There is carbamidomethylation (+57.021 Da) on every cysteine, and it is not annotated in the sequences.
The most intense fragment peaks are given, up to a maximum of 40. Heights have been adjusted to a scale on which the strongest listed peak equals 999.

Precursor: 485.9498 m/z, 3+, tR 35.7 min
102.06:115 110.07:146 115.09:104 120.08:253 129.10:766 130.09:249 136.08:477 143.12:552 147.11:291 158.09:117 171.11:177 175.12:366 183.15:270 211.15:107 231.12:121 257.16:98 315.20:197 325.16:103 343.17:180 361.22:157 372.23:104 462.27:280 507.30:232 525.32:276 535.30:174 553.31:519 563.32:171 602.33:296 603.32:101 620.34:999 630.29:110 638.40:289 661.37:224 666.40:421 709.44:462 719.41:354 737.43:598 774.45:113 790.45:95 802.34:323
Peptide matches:
* EGRPIIAVGTTSVR	0.98
Molecular formula: C62H110N20O20
Precursor error: +4.8 ppm
Explained intensity: 65%
Residues whose order the peaks leave open: E1-R3, P4-I5, S12-V13
Interpreted peaks:
  102.06 a1
  143.12 AV-CO internal
  158.09 y1-NH3
  171.11 AV internal
  175.12 y1
  183.15 PI-CO internal
  211.15 PI internal
  257.16 y2-NH3
  325.16 b3-H2O
  343.17 b3
  361.22 y3
  462.27 y4
  525.32 a5
  535.30 b5-H2O
  553.31 b5
  563.32 y5
  602.33 y6-H2O
  620.34 y6
  638.40 a6
  666.40 b6
  709.44 a7
  719.41 y7
  737.43 b7
  790.45 y8

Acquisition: Sample conditions: material: cell pellet. Protease: trypsin. Instrument = Q Exactive.